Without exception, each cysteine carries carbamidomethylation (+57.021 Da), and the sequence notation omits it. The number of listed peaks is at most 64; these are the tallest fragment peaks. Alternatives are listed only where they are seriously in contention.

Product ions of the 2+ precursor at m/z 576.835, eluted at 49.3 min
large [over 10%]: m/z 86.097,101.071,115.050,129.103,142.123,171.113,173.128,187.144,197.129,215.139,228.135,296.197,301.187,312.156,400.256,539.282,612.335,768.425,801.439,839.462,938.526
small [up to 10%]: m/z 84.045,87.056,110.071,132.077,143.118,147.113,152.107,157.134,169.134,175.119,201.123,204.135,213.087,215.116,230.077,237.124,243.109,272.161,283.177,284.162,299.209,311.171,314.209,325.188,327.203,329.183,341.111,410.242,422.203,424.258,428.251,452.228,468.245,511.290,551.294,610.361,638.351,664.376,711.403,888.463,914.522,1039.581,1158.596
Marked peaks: {"147.113": "y1", "204.135": "y2", "301.187": "y3", "400.256": "y4", "612.335": "y6", "711.403": "y7", "768.425": "y8", "839.462": "y9", "938.526": "y10", "1039.581": "y11", "215.139": "b2", "314.209": "b3", "129.103": "y1-H2O", "283.177": "y3-H2O", "284.162": "y3-NH3", "511.290": "y11-H2O++", "197.129": "b2-H2O", "296.197": "b3-H2O", "424.258": "b5-H2O", "187.144": "a2", "143.118": "VA-CO internal", "171.113": "VA internal", "173.128": "TV-CO internal", "201.123": "TV internal", "213.087": "PD internal", "228.135": "VAG internal", "272.161": "TVA internal", "312.156": "VPD internal", "325.188": "AGVP internal", "327.203": "VAGV internal", "329.183": "TVAG internal", "86.097": "immonium L/I"}
Candidates:
1. ITVAGVPDVPGK	99%
PTMs: none
Elemental formula: C52H89N13O16
Intensity explained: 77%
Bonds covered: 10 of 11
Protein: Aspartate kinase (NMQ05_13965, A0ACD4B3Z8)
Protein positions: 274-285
Precursor neutral mass: 1151.655 Da
Order not fixed by the main ion series: P7-D8
Looks chimeric with: GGQDGGVDEIHLVYNR, 3+, precursor 576.95. Ions: b2 115.050, y1 175.119, b3 243.109, y3 452.228, y4 551.294, y5 664.376, y6 801.439, y7 914.522, y9 1158.596

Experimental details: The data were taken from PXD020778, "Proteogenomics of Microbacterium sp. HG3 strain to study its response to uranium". Source species: Microbacterium sp. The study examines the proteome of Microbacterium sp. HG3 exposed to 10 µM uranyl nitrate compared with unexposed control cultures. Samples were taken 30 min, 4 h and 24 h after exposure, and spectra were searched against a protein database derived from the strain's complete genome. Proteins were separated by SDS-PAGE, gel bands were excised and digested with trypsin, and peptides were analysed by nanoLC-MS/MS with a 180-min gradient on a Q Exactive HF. Conditions of this sample: strain: HG3. Proteolysis: trypsin. Acquisition instrument: Q Exactive HF.